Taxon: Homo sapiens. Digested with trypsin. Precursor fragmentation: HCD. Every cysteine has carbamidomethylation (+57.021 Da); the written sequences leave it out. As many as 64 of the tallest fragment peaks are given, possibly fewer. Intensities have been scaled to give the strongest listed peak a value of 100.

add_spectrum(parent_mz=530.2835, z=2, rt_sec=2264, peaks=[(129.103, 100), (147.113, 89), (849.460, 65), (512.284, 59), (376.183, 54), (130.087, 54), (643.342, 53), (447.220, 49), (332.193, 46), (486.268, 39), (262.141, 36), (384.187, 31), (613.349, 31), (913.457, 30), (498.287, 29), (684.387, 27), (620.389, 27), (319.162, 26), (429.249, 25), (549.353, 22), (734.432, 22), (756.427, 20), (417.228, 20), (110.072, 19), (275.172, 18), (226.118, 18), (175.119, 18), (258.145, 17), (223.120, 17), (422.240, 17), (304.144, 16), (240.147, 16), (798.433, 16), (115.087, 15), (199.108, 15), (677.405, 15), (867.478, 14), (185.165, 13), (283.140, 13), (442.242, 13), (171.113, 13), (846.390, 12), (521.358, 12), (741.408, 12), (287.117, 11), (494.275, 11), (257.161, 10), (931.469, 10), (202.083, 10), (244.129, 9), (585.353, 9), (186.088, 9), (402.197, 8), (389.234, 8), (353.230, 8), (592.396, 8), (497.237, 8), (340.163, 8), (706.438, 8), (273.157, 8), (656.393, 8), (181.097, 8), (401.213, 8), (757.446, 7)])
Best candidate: M(ox)RIPVAGGDK
Confidence: 0.99
Modifications: oxidation on M1 | Formula: C44H78N14O14S | Calculated mass: 1058.5543 Da | Explained intensity: 62% | Bond coverage: 7 of 9 | Protein: Cyclin-T1 (CCNT1, O60563) | Stretches of unproven order: M1-R2, P4-V5
Ion assignments: 129.103 y1-H2O, 147.113 y1, 849.460 b9-CH4SO, 376.183 y4, 130.087 y1-NH3, 643.342 y7, 447.220 y5, 262.141 y2, 613.349 b5, 913.457 b9, 498.287 precursor-CH4SO(2+), 684.387 b6, 620.389 b6-CH4SO, 319.162 y3, 549.353 b5-CH4SO, 734.432 b8-CH4SO, 756.427 y8, 417.228 b3, 304.144 b2, 240.147 b2-CH4SO, 798.433 b8, 677.405 b7-CH4SO, 741.408 b7, 287.117 b2-NH3, 244.129 y2-H2O, 585.353 a5, 186.088 int(AGG), 389.234 a3, 353.230 b3-CH4SO, 497.237 int(PVAGGD), 656.393 a6